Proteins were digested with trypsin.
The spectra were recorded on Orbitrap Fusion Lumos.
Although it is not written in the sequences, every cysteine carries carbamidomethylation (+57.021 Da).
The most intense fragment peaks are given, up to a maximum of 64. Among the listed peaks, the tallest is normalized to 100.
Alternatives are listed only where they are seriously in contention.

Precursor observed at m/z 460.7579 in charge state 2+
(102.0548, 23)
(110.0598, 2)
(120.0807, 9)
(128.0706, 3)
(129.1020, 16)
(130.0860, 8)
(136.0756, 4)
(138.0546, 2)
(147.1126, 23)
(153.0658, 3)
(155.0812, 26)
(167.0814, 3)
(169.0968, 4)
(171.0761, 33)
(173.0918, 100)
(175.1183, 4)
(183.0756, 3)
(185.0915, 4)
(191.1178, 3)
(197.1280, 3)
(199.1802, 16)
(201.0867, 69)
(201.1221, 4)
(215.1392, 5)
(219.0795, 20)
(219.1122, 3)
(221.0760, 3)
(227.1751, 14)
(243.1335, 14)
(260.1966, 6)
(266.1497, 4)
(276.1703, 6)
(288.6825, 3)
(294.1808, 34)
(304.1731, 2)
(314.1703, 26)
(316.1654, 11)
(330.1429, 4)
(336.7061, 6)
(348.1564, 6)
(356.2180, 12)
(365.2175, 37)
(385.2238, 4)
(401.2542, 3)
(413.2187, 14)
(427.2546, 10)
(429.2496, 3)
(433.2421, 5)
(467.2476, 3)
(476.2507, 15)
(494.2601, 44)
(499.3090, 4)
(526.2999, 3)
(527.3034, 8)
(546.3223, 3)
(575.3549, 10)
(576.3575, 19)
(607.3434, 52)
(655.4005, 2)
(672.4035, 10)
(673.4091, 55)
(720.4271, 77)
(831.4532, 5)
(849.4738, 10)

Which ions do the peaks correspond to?
147.11 y_1
294.18 y_2
365.22 y_3
494.26 y_4
607.34 y_5
304.17 y_5^2
720.43 y_6
849.47 y_7
201.09 b_2
314.17 b_3
427.25 b_4
129.10 y_1-18
130.09 y_1-17
276.17 y_2-18
476.25 y_4-18
831.45 y_7-18
183.08 b_2-18
173.09 a_2
191.12 AF-28 internal
199.18 LL-28 internal
215.14 EL-28 internal
219.11 AF internal
227.18 LL internal
243.13 EL internal
330.14 EAF-18 internal
348.16 EAF internal
356.22 ELL internal
102.05 E immonium
120.08 F immonium

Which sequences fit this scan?
- AELLEAFK (99%)